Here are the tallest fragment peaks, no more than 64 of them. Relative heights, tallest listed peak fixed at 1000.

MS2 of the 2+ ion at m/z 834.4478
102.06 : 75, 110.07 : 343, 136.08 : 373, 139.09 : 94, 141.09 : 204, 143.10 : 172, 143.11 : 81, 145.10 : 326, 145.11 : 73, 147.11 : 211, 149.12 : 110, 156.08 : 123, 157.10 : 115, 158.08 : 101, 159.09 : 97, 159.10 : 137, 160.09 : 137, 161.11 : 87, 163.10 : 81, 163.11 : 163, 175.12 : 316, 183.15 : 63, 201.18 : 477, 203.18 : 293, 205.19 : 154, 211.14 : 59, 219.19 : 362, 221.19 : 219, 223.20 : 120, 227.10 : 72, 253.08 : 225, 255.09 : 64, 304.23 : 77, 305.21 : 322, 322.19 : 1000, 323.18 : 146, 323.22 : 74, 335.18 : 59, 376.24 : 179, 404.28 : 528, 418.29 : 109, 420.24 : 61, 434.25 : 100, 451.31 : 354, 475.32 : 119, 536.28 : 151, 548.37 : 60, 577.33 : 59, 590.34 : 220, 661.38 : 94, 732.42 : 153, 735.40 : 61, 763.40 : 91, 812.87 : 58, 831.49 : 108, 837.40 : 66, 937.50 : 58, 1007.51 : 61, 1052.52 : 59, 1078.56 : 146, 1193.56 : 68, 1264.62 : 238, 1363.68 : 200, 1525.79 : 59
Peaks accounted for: 175.12 (y1+), 322.19 (y2+), 404.28 (b1+), 475.32 (b2+), 536.28 (y4+), 590.34 (b3+), 661.38 (b4+), 732.42 (b5+), 831.49 (b6+), 837.40 (y7+), 1007.51 (y9+), 1078.56 (y10+), 1193.56 (y11+), 1264.62 (y12+)
Peptide call: [+304.2054]-VADAAVVSDVDFR (very high)
Mods: an iTRAQ 8-plex tag on the N-terminus
Formula: C66[13C]7H118N19[15N]O24
Cleavages seen: 9 of 12
Protein match: Pacifastin heavy chain (C7M84_006786, A0A423TE04)
Position in protein: 226-238
Organism: Penaeus vannamei
Precursor neutral mass: 1666.881 Da

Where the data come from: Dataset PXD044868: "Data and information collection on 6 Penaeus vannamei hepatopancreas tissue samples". The sample originates from Penaeus vannamei. Conditions of this sample: material: hepatopancreas; treatment: white spot syndrome virus infection; time: 12 h post infection. Proteolysis: trypsin. Acquired on Q Exactive HF.